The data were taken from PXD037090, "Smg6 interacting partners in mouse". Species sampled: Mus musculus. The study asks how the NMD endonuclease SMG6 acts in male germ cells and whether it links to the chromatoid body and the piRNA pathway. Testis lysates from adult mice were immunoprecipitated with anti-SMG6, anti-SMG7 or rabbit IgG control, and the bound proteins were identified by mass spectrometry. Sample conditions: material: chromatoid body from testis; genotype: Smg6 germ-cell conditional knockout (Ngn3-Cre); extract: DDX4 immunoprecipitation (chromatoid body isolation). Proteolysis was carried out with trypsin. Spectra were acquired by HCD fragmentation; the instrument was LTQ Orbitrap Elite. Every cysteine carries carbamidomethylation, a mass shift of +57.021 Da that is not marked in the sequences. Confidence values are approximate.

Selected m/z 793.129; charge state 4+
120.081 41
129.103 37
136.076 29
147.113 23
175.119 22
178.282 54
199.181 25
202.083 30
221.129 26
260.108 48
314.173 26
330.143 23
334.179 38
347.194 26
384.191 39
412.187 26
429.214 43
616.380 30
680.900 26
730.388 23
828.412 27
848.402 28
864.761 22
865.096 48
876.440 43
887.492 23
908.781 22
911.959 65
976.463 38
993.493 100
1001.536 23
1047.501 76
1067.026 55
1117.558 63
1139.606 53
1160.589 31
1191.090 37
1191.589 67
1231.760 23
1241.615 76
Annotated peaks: 147.113 = y1 +K, 347.194 = y3 +AE, 876.440 = y15^2, 911.959 = y16^2 +A, 993.493 = y17^2 +Y, 1067.026 = y18^2 +F, 1117.558 = y19^2 +T, 1191.090 = y20^2 +F, 1241.615 = y21^2 +T, 330.143 = b4, 429.214 = b5 +V, 129.103 = y1-H2O, 412.187 = b5-NH3, 202.083 = internal-SN, 260.108 = internal-MQ, 334.179 = internal-YVA, 120.081 = imm F, 136.076 = imm Y, 1191.589 = y20^2 iso1
Putative IDs:
* AGSNVMQTFTFYASEDKLENRGNYVAEK, 90%
Modified residues: none
Calculated mass: 3168.4822 Da
Matched intensity: 56%
Bond coverage: 11 of 27
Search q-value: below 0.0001
Observed mass: 3168.487 Da
Residues the ladder does not order: A1-N4, M6-Q7, S14-V25, A26-E27